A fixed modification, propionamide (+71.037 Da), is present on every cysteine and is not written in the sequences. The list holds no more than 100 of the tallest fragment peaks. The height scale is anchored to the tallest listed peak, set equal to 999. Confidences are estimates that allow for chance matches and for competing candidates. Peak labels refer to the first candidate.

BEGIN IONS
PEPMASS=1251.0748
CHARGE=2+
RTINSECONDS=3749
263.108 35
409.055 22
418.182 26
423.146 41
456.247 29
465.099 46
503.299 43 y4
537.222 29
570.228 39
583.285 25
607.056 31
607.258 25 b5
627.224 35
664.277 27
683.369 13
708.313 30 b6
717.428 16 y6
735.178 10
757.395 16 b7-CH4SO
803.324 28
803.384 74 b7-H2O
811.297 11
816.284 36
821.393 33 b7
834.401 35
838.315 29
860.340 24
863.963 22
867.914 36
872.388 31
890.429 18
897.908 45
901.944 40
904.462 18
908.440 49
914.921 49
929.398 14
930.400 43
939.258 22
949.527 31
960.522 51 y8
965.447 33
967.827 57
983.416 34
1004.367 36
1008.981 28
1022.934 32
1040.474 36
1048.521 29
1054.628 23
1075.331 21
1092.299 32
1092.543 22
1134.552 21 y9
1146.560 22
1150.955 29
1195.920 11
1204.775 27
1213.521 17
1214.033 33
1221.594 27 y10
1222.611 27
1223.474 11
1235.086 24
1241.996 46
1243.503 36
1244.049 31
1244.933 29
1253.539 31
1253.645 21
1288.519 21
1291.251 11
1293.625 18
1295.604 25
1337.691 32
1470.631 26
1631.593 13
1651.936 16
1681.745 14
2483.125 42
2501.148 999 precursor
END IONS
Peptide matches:
  TCM(ox)IATISPGM(ox)ASCENTLNTLR, 90%
Mods: oxidation on M3 and oxidation on M11; Molecular formula: C100H173N29O37S4; Calculated mass: 2500.1430 Da; Matched intensity: 40%; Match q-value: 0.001; Protein match: Kinesin-like protein KIF2A (KIF2A, O00139); Order taken from the database: T1-A5, S8-A12, E15-N16, T17-L18, N19-R22

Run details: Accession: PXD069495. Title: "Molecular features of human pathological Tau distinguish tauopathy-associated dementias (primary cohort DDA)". Sample source (organism): Homo sapiens. Conditions of this sample: material: cerebral cortex; clinical group: chronic traumatic encephalopathy; extract: sarkosyl-insoluble fraction. Enzyme used for proteolysis: trypsin. Which instrument? timsTOF Pro.